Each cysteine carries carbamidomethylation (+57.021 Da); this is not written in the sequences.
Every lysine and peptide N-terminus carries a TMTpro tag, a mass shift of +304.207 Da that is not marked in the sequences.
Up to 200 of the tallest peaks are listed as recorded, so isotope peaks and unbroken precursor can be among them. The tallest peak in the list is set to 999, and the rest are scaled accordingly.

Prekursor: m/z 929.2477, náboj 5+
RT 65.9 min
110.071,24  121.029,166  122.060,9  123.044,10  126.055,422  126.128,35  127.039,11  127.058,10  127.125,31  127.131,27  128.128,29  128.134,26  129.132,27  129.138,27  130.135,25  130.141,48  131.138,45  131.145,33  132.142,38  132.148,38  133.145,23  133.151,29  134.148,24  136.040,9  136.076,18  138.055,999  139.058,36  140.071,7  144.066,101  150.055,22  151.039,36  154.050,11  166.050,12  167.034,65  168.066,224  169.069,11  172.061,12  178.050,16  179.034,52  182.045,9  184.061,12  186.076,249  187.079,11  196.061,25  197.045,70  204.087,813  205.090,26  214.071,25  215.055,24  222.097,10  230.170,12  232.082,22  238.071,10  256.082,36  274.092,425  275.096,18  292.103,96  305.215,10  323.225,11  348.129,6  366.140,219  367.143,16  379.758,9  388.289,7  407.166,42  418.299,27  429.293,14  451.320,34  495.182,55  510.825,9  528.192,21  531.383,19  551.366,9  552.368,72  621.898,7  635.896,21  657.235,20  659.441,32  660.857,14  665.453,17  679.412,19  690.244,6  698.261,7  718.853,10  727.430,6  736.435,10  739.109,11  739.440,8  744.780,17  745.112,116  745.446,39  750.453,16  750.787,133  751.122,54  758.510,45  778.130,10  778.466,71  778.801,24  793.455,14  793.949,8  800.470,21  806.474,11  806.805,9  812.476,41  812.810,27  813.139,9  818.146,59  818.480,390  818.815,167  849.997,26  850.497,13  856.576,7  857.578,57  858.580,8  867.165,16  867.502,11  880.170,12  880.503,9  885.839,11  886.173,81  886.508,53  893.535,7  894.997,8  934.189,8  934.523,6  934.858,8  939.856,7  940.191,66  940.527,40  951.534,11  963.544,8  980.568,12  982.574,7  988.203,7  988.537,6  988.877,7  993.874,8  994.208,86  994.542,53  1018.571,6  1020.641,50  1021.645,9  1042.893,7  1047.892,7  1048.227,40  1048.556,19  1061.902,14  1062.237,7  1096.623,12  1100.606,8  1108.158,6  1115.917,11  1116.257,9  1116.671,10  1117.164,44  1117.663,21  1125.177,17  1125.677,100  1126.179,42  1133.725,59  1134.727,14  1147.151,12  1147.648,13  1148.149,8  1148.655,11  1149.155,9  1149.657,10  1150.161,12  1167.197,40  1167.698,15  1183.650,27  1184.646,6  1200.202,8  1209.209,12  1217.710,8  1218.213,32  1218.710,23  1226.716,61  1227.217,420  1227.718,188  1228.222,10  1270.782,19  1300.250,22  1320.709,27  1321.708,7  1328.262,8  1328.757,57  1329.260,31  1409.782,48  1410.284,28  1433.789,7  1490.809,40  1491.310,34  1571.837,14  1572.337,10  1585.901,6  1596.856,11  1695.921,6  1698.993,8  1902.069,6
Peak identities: 451.320 (y1), 552.368 (y2), 665.453 (y3), 980.568 (y6), 418.299 (b1), 531.383 (b2), 659.441 (b3), 758.510 (b4), 857.578 (b5), 1020.641 (b6), 1133.725 (b7), 1270.782 (b8), 635.896 (b8²⁺), 679.412 (b9²⁺), 736.435 (b10²⁺), 793.455 (b11²⁺), 849.997 (b12²⁺), 138.055 (oxonium HexNAc fragment), 144.066 (oxonium HexNAc fragment), 168.066 (oxonium HexNAc-2H2O), 186.076 (oxonium HexNAc-H2O), 204.087 (oxonium HexNAc), 274.092 (oxonium NeuAc-H2O), 292.103 (oxonium NeuAc), 366.140 (oxonium HexHexNAc), 528.192 (oxonium Hex2HexNAc), 657.235 (oxonium HexHexNAcNeuAc), 750.787 (Y0³⁺), 818.480 (Y1³⁺), 867.165 (Y1+Fuc³⁺), 886.173 (Y2³⁺), 940.191 (Y3³⁺), 994.208 (Y4³⁺), 1048.227 (Y5³⁺), 1125.677 (Y0²⁺), 1227.217 (Y1²⁺), 1300.250 (Y1+Fuc²⁺), 1328.757 (Y2²⁺), 1409.782 (Y3²⁺), 1490.809 (Y4²⁺), 1571.837 (Y5²⁺), 110.071 (imm(H)), 136.076 (imm(Y)), 305.215 (intact tag), 126.128 (tag reporter), 127.125 (tag reporter), 127.131 (tag reporter), 128.128 (tag reporter), 128.134 (tag reporter), 129.132 (tag reporter), 129.138 (tag reporter), 130.135 (tag reporter), 130.141 (tag reporter), 131.138 (tag reporter), 131.145 (tag reporter), 132.142 (tag reporter), 132.148 (tag reporter), 133.145 (tag reporter), 133.151 (tag reporter), 134.148 (tag reporter), 139.058 (oxonium HexNAc fragment 13C), 169.069 (oxonium HexNAc-2H2O 13C), 187.079 (oxonium HexNAc-H2O 13C), 205.090 (oxonium HexNAc 13C), 275.096 (oxonium NeuAc-H2O 13C), 367.143 (oxonium HexHexNAc 13C), 751.122 (Y0³⁺ 13C), 818.815 (Y1³⁺ 13C), 850.497 (b12²⁺ 13C), 858.580 (b5 13C), 867.502 (Y1+Fuc³⁺ 13C), 886.508 (Y2³⁺ 13C), 940.527 (Y3³⁺ 13C), 994.542 (Y4³⁺ 13C), 1021.645 (b6 13C), 1048.556 (Y5³⁺ 13C), 1126.179 (Y0²⁺ 13C), 1134.727 (b7 13C), 1227.718 (Y1²⁺ 13C), 1228.222 (Y1²⁺ 13C2), 1329.260 (Y2²⁺ 13C), 1410.284 (Y3²⁺ 13C), 1491.310 (Y4²⁺ 13C), 1572.337 (Y5²⁺ 13C)
Peptide: LLQVVYLHSNN[Glycan:HexNAc5Hex4Fuc1NeuAc2]ITK [fairly confident, 90%]
Mods: an N-glycan of composition HexNAc5Hex4Fuc1NeuAc2 on N11
Chemical formula: C183[13C]14H323N29[15N]4O92
Matched intensity: 72%
Protein's organism: Homo sapiens
Measured neutral mass: 4641.202 Da

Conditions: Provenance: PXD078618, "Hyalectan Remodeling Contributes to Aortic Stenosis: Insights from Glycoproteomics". This one is from Homo sapiens. Sample conditions: material: aortic valve leaflet; extract: guanidine HCl extract, glycopeptide enriched (HILIC-Z); multiplexed groups: control valve, noncalcified and calcified regions of diseased valve, pooled reference. Protease for the digest: trypsin. Run on Orbitrap Ascend, fragmented with HCD.